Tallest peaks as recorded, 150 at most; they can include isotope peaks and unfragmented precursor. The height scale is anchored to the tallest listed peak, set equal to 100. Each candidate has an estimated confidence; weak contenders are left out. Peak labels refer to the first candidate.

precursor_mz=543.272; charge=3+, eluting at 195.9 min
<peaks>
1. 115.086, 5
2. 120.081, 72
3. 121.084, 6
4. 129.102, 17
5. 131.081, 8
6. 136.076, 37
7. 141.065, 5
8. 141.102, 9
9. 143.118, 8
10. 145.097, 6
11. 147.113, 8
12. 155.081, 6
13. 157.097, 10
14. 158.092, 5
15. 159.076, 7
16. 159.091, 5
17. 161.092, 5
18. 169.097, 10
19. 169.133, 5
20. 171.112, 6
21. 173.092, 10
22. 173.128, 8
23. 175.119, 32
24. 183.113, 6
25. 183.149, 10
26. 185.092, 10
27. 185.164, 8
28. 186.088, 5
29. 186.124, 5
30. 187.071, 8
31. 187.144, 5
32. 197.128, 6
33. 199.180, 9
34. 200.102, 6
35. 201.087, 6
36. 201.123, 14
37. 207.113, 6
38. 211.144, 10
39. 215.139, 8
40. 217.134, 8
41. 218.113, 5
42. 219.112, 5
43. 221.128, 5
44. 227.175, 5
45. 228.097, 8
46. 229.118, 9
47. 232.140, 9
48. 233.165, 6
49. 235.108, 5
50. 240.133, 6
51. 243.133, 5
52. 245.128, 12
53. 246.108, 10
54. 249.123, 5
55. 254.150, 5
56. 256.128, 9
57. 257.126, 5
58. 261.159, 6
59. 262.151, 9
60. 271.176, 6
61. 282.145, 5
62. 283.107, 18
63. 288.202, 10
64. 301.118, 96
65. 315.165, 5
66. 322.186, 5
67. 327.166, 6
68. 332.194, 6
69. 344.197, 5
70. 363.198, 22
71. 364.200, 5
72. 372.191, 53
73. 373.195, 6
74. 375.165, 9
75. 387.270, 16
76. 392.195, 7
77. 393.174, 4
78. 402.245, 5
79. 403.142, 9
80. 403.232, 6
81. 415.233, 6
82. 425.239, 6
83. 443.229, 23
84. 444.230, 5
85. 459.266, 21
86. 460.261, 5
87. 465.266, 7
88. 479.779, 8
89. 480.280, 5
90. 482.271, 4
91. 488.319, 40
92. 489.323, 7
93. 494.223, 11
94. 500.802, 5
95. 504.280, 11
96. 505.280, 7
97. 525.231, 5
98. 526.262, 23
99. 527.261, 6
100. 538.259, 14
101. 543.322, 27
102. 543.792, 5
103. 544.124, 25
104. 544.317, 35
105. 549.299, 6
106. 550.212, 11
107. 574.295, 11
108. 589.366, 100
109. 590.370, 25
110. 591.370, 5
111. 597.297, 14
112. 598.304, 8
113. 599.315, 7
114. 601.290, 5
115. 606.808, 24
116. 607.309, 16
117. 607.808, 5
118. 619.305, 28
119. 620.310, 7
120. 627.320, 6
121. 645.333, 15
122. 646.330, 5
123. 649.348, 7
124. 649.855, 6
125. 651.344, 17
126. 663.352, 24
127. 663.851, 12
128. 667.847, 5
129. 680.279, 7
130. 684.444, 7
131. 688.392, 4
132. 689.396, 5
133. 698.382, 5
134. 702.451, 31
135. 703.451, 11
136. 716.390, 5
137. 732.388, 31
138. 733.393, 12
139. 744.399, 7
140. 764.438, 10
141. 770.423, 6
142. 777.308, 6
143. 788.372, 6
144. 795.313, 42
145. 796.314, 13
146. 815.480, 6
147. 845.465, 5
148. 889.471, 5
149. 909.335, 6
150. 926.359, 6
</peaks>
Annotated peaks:
| m/z | ion |
|---|---|
| 175.119 | y(1) +R |
| 288.202 | y(2) +L |
| 387.270 | y(3) +V |
| 488.319 | y(4) +T |
| 589.366 | y(5) +T |
| 702.451 | y(6) +L |
| 159.076 | b(1) +[Carbamidomethyl]-T |
| 246.108 | b(2) +S |
| 393.174 | b(3) +F |
| 494.223 | b(4) +T |
| 680.279 | b(6) +GE |
| 795.313 | b(7) +D |
| 926.359 | b(8) +M |
| 158.092 | y(1)-NH3 |
| 271.176 | y(2)-NH3 |
| 684.444 | y(6)-H2O |
| 815.480 | y(7)-H2O |
| 228.097 | b(2)-H2O |
| 375.165 | b(3)-H2O |
| 777.308 | b(7)-H2O |
| 131.081 | a(1) |
| 218.113 | a(2) |
| 403.142 | int TGED |
| 120.081 | Imm-F |
| 121.084 | Imm-F isotope |
| 489.323 | y(4) isotope |
| 590.370 | y(5) isotope |
| 591.370 | y(5) 2nd isotope |
| 703.451 | y(6) isotope |
| 796.314 | b(7) isotope |
Ranked matches:
1. [Carbamidomethyl]-TSFTGEDMLTTVLR: 85%
Molecular formula: C69H114N18O25S; Theoretical neutral mass: 1626.7923 Da; Share of listed intensity explained: 30%; Precursor neutral mass: 1626.794 Da; Order not shown by the fragments: G5-E6

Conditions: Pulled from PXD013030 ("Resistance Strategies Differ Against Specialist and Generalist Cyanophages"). Protease: trypsin. The measurements used Q Exactive as the mass spectrometer and HCD for fragmentation.